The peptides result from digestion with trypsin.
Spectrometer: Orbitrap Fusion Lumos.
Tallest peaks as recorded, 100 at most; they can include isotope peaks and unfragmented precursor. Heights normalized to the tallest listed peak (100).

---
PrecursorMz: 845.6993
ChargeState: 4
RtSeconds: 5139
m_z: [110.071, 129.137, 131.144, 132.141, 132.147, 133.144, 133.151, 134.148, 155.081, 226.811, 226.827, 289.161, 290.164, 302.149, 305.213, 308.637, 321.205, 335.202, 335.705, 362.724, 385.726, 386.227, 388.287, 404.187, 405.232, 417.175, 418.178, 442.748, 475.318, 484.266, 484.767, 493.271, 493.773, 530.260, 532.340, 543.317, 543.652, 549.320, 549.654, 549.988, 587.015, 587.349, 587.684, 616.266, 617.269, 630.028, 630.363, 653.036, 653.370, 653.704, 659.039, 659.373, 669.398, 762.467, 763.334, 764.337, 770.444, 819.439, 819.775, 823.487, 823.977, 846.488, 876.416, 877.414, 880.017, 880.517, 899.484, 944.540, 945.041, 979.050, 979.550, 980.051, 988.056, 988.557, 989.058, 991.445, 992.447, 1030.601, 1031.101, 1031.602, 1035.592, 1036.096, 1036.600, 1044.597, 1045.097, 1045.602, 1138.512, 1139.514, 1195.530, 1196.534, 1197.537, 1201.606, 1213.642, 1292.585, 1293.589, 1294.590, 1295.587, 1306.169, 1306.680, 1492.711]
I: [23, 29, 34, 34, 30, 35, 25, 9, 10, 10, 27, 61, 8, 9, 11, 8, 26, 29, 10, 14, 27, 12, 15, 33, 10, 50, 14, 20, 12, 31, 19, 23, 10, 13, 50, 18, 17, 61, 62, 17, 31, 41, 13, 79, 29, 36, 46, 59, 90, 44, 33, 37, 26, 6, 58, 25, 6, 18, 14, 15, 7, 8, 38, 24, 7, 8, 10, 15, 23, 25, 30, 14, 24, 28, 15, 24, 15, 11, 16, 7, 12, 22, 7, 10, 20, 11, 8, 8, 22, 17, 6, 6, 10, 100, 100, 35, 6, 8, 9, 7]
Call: [TMTpro]-GLGHTGGTLDK[TMTpro]LESIPGFDIFPDDNR
Probability correct: 99%
Elemental formula: C138[13C]14H237N35[15N]4O47
Explained intensity: 82%
Bonds covered: 20 of 25
Measured neutral mass: 3378.768 Da
Residues whose order the peaks leave open: G1-L2, L9-D10, P22-D23, N25-R26
What each peak is: H immonium 110.071 | tag reporter 129.137 | tag reporter 131.144 | tag reporter 132.141 | tag reporter 132.147 | tag reporter 133.144 | tag reporter 133.151 | tag reporter 134.148 | internal-PG 155.081 | y2 289.161 | y2 isotope 290.164 | internal-PGF 302.149 | whole tag 305.213 | y5^2+ 308.637 | b4^2+ 335.202 | b4^2+ isotope 335.705 | b5^2+ 385.726 | b5^2+ isotope 386.227 | y3 404.187 | b6-18^2+ 405.232 | internal-PGFD 417.175 | internal-PGFD isotope 418.178 | b7^2+ 442.748 | b2 475.318 | b8-18^2+ 484.266 | b8-18^2+ isotope 484.767 | b8^2+ 493.271 | b8^2+ isotope 493.773 | internal-PGFDI 530.260 | b3 532.340 | b11^3+ 549.320 | b11^3+ isotope 549.654 | b11^3+ 2nd isotope 549.988 | b12^3+ 587.015 | b12^3+ isotope 587.349 | b12^3+ 2nd isotope 587.684 | y5 616.266 | y5 isotope 617.269 | b13^3+ 630.028 | b13^3+ isotope 630.363 | b14^3+ 659.039 | b14^3+ isotope 659.373 | b4 669.398 | internal-TLDK[TMTpro] 762.467 | y6 763.334 | y6 isotope 764.337 | b5 770.444 | y7 876.416 | y7 isotope 877.414 | b12^2+ 880.017 | b12^2+ isotope 880.517 | b13^2+ 944.540 | b13^2+ isotope 945.041 | b14-18^2+ 979.050 | b14-18^2+ isotope 979.550 | b14-18^2+ 2nd isotope 980.051 | b14^2+ 988.056 | b14^2+ isotope 988.557 | b14^2+ 2nd isotope 989.058 | y8 991.445 | y8 isotope 992.447 | b15-18^2+ 1035.592 | b15-18^2+ isotope 1036.096 | b15-18^2+ 2nd isotope 1036.600 | b15^2+ 1044.597 | b15^2+ isotope 1045.097 | b15^2+ 2nd isotope 1045.602 | y9 1138.512 | y9 isotope 1139.514 | y10 1195.530 | y10 isotope 1196.534 | y10 2nd isotope 1197.537 | b10 1213.642 | y11 1292.585 | y11 isotope 1293.589 | y11 2nd isotope 1294.590 | y11 3rd isotope 1295.587 | y13 1492.711